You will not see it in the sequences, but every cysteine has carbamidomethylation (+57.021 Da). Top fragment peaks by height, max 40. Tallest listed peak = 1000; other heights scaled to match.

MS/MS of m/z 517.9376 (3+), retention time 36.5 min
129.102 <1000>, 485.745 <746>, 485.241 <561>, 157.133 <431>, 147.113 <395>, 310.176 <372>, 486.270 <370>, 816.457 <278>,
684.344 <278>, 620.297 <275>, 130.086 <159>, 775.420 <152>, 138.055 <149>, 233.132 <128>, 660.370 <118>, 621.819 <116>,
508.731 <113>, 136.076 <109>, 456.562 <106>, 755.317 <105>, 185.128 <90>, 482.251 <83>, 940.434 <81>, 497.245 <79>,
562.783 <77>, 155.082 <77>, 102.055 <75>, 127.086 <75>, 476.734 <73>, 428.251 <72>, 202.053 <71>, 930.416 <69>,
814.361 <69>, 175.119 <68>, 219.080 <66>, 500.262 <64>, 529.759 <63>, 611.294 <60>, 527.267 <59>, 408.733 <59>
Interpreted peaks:
147.113 y1
310.176 y2
755.317 y6
940.434 y8
527.267 y9 2+
562.783 y10 2+
620.297 y11 2+
684.344 y12 2+
456.562 y12 3+
185.128 b2
428.251 b4
621.819 b12 2+
129.102 y1-H2O
130.086 y1-NH3
611.294 y11-H2O 2+
157.133 a2
136.076 immonium Y
Best match: AIKN(deam)ALGKDQSDYK (secure)
Calculated mass: 1550.7940 Da | Share of listed intensity explained: 51% | Cleavages seen: 8 of 13 | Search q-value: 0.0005 | Neutral mass: 1550.791 Da | Order not shown by the fragments: A1-I2, G7-K8, D9-D12

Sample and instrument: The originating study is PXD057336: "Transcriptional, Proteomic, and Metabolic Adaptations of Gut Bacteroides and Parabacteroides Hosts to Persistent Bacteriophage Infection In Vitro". The proteins underwent trypsin digestion. Measured on Orbitrap Exploris 480 (HCD).